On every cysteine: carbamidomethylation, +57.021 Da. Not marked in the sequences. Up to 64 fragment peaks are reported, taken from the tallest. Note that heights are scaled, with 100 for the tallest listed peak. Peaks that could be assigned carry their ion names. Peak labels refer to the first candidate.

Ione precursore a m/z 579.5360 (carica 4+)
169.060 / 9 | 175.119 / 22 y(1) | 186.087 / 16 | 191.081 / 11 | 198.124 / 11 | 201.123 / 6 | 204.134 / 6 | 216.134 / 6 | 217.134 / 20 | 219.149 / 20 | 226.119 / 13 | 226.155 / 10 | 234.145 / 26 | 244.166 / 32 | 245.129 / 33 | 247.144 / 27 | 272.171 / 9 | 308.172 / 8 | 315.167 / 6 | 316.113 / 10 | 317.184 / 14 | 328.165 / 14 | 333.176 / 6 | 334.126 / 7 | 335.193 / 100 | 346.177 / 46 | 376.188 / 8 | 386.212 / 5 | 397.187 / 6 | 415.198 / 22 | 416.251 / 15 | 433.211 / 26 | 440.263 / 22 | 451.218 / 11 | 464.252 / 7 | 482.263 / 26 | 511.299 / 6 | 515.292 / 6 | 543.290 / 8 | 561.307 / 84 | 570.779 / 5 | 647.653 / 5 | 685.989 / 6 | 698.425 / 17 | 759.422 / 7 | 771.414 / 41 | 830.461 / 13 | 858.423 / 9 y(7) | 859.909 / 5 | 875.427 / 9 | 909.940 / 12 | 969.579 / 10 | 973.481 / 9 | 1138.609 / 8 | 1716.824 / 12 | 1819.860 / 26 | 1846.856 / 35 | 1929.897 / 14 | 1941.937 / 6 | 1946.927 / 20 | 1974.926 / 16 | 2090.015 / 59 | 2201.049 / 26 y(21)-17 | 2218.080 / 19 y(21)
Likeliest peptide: PNTTETADTAGVLSVM[Oxidation]RPPDAR
Confidence: 45%
Competing matches: anything else, probability 55%

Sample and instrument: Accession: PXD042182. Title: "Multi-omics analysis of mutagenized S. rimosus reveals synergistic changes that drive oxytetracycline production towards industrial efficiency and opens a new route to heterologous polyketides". The origin of the sample is Streptomyces rimosus subsp. rimosus. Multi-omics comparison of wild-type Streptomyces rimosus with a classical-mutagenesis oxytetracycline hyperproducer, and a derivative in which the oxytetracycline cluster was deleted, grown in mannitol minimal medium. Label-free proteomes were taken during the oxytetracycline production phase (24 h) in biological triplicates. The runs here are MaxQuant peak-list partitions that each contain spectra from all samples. The sample: material: cells. The proteins were cleaved with trypsin. Instrument: Q Exactive HF. Multiply charged fragments may be listed at their singly charged m/z, since the data were charge-deconvoluted.